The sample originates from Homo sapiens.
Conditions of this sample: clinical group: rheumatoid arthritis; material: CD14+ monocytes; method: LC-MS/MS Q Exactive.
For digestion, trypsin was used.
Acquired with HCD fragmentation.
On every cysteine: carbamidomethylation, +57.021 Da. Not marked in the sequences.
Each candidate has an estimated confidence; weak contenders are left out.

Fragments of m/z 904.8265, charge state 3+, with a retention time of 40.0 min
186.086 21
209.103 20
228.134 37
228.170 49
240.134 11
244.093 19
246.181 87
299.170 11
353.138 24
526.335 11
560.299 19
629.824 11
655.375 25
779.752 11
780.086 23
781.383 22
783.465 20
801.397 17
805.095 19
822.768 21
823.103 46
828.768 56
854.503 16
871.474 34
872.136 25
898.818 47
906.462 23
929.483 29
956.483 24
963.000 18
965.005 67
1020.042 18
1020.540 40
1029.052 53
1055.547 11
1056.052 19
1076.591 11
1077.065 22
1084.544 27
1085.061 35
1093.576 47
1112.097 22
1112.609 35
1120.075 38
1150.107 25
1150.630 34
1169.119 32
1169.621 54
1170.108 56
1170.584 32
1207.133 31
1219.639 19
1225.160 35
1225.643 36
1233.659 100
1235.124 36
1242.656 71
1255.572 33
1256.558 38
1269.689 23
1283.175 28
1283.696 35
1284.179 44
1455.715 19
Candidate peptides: {"VKANLEKAKQTLENERGELANEVK isolated at M+1": "probable"}
Mods: none
Chemical formula: C115H199N35O40
Calculated mass: 2710.4614 Da
Explained intensity: 59%
Organism: Homo sapiens
Observed mass: 2711.458 Da (M+1 peak)
Residues the ladder does not order: V1-K2, K9-Q10, T11-E13, N14-E18
Explained peaks:
246.181,y2 +VK
560.299,y5 +ANE
629.824,y11^2
801.397,y14^2 +TLE
929.483,y16^2 +KQ
965.005,y17^2 +A
1029.052,y18^2 +K
1093.576,y19^2 +E
1150.107,y20^2 +L
1207.133,y21^2 +N
805.095,y21^3
1242.656,y22^2 +A
828.768,y22^3
228.170,b2 +VK
526.335,b5 +ANL
655.375,b6 +E
783.465,b7 +K
854.503,b8 +A
1020.042,b18^2
1076.591,b19^2 +L
1112.097,b20^2 +A
1169.119,b21^2 +N
1233.659,b22^2 +E
1283.175,b23^2 +V
956.483,y17-NH3^2
1020.540,y18-NH3^2
1085.061,y19-NH3^2
1225.160,b22-NH3^2
898.818,precursor-NH3^3
186.086,AN internal
228.134,NL internal
244.093,EN internal
299.170,ANL internal
1169.621,b21^2 M+1